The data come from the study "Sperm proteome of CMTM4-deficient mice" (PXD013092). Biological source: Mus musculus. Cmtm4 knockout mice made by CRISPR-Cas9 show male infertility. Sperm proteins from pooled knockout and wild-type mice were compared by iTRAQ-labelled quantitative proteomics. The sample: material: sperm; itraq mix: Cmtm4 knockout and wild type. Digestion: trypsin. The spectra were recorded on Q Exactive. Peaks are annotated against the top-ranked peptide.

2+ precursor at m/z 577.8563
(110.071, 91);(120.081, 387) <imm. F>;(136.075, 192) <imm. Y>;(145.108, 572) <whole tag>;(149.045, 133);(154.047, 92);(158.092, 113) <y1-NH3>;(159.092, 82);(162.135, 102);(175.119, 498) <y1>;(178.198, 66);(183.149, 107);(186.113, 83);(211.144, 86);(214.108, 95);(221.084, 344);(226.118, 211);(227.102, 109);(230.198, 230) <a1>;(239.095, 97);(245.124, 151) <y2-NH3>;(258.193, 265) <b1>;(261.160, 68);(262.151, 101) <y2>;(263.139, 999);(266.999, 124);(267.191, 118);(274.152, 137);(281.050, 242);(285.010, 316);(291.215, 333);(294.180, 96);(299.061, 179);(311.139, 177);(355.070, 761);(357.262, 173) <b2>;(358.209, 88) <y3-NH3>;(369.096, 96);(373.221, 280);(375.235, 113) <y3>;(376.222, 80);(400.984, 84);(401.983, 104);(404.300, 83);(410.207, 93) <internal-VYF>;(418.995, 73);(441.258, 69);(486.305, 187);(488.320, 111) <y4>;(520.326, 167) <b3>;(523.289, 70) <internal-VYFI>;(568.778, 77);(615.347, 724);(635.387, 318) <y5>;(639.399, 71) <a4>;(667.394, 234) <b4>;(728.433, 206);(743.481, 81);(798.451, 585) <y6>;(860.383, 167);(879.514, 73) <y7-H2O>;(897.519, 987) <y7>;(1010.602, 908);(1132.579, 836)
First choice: (+144.10)-IVYFILSR
Certainty: 0.99
Intensity explained: 38% | Bonds covered: 7 of 7 | Protein match: Anoctamin-6 (Ano6, Q6P9J9) | Protein positions: 212-219 | Protein's organism: Mus musculus | Observed mass: 1153.698 Da